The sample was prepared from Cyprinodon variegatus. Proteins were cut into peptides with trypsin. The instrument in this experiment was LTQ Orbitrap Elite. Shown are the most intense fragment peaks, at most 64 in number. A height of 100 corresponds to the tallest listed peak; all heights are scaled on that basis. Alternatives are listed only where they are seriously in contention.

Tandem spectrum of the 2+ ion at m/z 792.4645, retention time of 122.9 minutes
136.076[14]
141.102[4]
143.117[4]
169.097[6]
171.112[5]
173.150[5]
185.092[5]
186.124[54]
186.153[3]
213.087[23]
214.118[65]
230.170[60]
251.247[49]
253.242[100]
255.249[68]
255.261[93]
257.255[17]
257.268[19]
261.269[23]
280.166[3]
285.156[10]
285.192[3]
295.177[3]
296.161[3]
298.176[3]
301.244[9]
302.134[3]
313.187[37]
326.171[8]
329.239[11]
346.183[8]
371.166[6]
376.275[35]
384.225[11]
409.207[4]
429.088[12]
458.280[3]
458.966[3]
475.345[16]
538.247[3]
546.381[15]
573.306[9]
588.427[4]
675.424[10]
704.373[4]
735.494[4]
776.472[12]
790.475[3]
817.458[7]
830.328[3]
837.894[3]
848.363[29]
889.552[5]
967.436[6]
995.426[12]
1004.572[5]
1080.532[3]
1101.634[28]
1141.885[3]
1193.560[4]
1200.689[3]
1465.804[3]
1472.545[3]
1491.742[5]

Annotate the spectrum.
376.28 (y1 +K[+229.1629]); 475.35 (y2 +V); 546.38 (y3 +A); 675.42 (y4 +E); 776.47 (y5 +T); 889.55 (y6 +I); 1101.63 (y8 +PD); 214.12 (b2 +NV); 313.19 (b3 +V); 384.23 (b4 +A); 295.18 (b3-18); 296.16 (b3-17); 186.12 (a2); 285.19 (a3); 302.13 (internal-TEA); 326.17 (internal-PDI); 230.17 (intact tag)

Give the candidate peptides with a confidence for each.
NVVAVPDITEAVK[+229.1629] [firm, 99%]

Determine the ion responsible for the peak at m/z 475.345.
m/z 475.345 = y2; the last 2 residues (VK), charge 1+.

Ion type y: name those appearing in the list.
y1, y2, y3, y4, y5, y6 and y8.

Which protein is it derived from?
Glycerol-3-phosphate dehydrogenase [NAD(+)] (A0A3Q2DAX6), residues 72 to 84.